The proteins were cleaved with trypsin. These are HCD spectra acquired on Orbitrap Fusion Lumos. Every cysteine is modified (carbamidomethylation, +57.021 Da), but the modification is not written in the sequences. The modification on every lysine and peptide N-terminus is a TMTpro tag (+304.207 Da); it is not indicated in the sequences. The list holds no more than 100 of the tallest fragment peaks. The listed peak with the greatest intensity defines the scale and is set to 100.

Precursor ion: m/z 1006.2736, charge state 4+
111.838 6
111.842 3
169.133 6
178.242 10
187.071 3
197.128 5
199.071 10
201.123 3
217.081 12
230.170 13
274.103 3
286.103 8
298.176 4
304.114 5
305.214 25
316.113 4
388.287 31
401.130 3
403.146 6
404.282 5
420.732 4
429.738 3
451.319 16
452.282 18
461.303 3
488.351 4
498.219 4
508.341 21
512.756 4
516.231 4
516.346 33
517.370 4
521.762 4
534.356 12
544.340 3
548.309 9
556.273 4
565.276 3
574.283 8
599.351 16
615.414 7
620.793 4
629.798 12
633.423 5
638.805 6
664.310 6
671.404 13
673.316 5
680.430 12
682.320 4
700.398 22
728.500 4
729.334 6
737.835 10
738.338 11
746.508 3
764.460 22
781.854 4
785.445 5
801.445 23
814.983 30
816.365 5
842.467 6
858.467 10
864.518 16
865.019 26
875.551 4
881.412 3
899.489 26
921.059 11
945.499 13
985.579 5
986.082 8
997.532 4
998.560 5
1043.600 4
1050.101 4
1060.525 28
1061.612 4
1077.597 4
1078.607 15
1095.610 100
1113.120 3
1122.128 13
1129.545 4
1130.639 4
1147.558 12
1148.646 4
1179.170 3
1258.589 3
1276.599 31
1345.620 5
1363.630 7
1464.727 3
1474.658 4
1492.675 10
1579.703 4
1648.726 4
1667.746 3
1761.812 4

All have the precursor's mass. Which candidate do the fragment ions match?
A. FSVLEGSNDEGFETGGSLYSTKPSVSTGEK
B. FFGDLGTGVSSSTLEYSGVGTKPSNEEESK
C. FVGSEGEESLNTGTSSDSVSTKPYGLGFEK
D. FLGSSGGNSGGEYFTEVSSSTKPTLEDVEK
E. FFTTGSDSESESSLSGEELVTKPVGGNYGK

FFTTGSDSESESSLSGEELVTKPVGGNYGK (E).

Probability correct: 0.99
Assignments: 169.13 PV-CO internal, 187.07 GE internal, 197.13 PV internal, 199.07 SE-H2O internal, 201.12 SL internal, 217.08 SE internal, 274.10 SGE internal, 286.10 SES-H2O internal, 304.11 SES internal, 305.21 cleaved tag, 316.11 GEE internal, 403.15 SGEE internal, 451.32 y1+, 452.28 b1+, 508.34 y2+, 516.35 TK-H2O internal, 534.36 TK internal, 548.31 y8++, 599.35 b2+, 615.41 VTK-H2O internal, 633.42 VTK internal, 671.40 y3+, 700.40 b3+, 746.51 LVTK internal, 764.46 y9++, 785.45 y4+, 801.45 b4+, 814.98 y10++, 842.47 y5+, 858.47 b5+, 864.52 y11++, 865.02 y11++ M+1, 899.49 y6+, 921.06 y12++, 945.50 b6+, 985.58 y13++, 986.08 y13++ M+1, 998.56 y7+, 1050.10 y14++, 1060.53 b7+, 1078.61 y15++, 1095.61 y8+, 1113.12 y16-H2O++, 1122.13 y16++, 1129.55 b8-H2O+, 1147.56 b8+, 1258.59 b9-H2O+, 1276.60 b9+, 1345.62 b10-H2O+, 1363.63 b10+, 1474.66 b11-H2O+, 1492.68 b11+, 1579.70 b12+, 1648.73 b13-H2O+, 1761.81 b14-H2O+